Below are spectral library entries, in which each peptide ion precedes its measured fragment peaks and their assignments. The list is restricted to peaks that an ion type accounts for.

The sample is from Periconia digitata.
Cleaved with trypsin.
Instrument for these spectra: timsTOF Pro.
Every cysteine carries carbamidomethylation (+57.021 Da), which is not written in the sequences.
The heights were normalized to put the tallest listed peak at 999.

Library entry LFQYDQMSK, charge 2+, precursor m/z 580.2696
(233.159 m/z, 57) (a2),
(365.183 m/z, 48) (y3),
(389.214 m/z, 47) (b3),
(407.152 m/z, 30) (internal QYD),
(475.227 m/z, 18) (y4-18),
(476.214 m/z, 49) (y4-17),
(493.236 m/z, 67) (y4),
(515.214 m/z, 40) (y8-17^2),
(552.280 m/z, 36) (b4),
(590.252 m/z, 22) (y5-18),
(608.271 m/z, 190) (y5),
(771.328 m/z, 862) (y6),
(881.378 m/z, 139) (y7-18),
(882.360 m/z, 282) (y7-17),
(899.386 m/z, 999) (y7),
(995.437 m/z, 14) (b8-18),
(1029.427 m/z, 18) (y8-17),
(1046.450 m/z, 427) (y8)
Confidence: high

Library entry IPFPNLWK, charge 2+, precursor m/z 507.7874
(245.129 m/z, 20) (internal PF),
(333.188 m/z, 48) (y2),
(446.271 m/z, 23) (y3),
(472.253 m/z, 41) (internal FPNL),
(511.262 m/z, 31) (internal PNLW),
(541.308 m/z, 22) (a5),
(560.306 m/z, 32) (y4),
(569.304 m/z, 32) (b5),
(640.343 m/z, 15) (y5-17),
(654.395 m/z, 15) (a6),
(657.369 m/z, 769) (y5),
(682.390 m/z, 53) (b6),
(755.378 m/z, 60) (internal PFPNLW),
(804.435 m/z, 363) (y6),
(901.491 m/z, 999) (y7)
Confidence: high

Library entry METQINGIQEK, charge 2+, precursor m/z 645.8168
(362.136 m/z, 68) (b3),
(465.254 m/z, 65) (y8^2),
(472.178 m/z, 61) (b4-18),
(490.196 m/z, 187) (b4),
(574.318 m/z, 224) (y5),
(603.270 m/z, 84) (b5),
(688.357 m/z, 677) (y6),
(801.439 m/z, 999) (y7),
(911.483 m/z, 51) (y8-18),
(929.502 m/z, 411) (y8),
(1012.523 m/z, 64) (y9-18),
(1030.545 m/z, 996) (y9),
(1159.581 m/z, 174) (y10)
Confidence: high